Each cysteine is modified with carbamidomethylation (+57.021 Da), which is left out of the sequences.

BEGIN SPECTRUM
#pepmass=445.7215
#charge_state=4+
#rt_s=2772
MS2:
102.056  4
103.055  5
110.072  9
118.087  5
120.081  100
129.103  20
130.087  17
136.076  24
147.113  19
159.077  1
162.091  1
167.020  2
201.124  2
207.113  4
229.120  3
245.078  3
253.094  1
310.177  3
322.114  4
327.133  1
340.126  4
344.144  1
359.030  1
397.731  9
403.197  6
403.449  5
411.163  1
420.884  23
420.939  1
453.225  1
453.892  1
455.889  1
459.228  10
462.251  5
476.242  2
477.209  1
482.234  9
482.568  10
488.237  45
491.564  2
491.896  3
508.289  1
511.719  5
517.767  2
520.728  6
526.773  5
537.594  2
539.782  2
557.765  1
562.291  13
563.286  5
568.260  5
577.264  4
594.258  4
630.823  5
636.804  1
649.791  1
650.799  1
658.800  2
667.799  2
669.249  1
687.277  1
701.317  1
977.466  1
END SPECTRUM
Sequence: (+42.01)-KFSDHAEEGRASIYK
Posterior probability: 90%
Modifications: acetylation on the N-terminus
Chemical formula: C78H118N22O26
Monoisotopic mass: 1778.8588 Da
Explained intensity: 76%
Cleavages seen: 10 of 14
Source protein: Flavin-containing monooxygenase 3 (FMO3, P31513)
Location: 42-56
Species: Homo sapiens
Observed mass: 1778.857 Da
Order taken from the database: G9-I13
Annotated peaks:
147.113,y1
310.177,y2
397.731,y7++
462.251,y8++
526.773,y9++
562.291,y10++
630.823,y11++
420.884,y11+++
459.228,y12+++
488.237,y13+++
403.197,y14++++
129.103,y1-H2O
130.087,y1-NH3
517.767,y9-H2O++
159.077,internal AS
201.124,internal SI
253.094,internal DH
322.114,internal SDH-H2O
340.126,internal SDH
411.163,internal SDHA
102.056,imm(E)
110.072,imm(H)
120.081,imm(F)
136.076,imm(Y)
403.449,y14++++ iso1

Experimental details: Organism: Homo sapiens. Experimental condition: method: Q Exactive, LC-MS/MS. How were the ions fragmented? By HCD.